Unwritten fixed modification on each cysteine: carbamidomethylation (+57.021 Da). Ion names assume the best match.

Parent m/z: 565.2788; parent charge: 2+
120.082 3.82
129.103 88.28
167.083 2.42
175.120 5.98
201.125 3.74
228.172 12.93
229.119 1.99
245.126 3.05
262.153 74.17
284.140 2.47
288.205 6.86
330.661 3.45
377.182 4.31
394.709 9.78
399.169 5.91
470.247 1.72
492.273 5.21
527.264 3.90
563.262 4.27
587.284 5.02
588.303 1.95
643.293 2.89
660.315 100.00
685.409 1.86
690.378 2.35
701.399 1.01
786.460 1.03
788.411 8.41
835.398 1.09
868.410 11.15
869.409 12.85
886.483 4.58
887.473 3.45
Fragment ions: y1 175.12, y2 262.15, y3 377.18, y4 563.26, y5 660.32, y5(2+) 330.66, y6 788.41, y6(2+) 394.71, y7 887.47, b4 470.25, b7 868.41, y2-17 245.13, y5-17 643.29, internal VK 228.17, internal PW 284.14, internal PWD 399.17, internal KPWD 527.26
Leading candidate: (pyro)-QMVKPWDSR
Posterior probability: 99%
Not ruled out: nothing close
Modifications: cyclisation to pyroglutamate on the N-terminus; Chemical formula: C50H76N14O14S; Precursor error: +3.9 ppm; Explained intensity: 64%; Backbone bonds with an ion: 7 of 8; Organism: Homo sapiens; Residues whose order the peaks leave open: Q1-M2

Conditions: This one is from Homo sapiens. Fragmentation: HCD.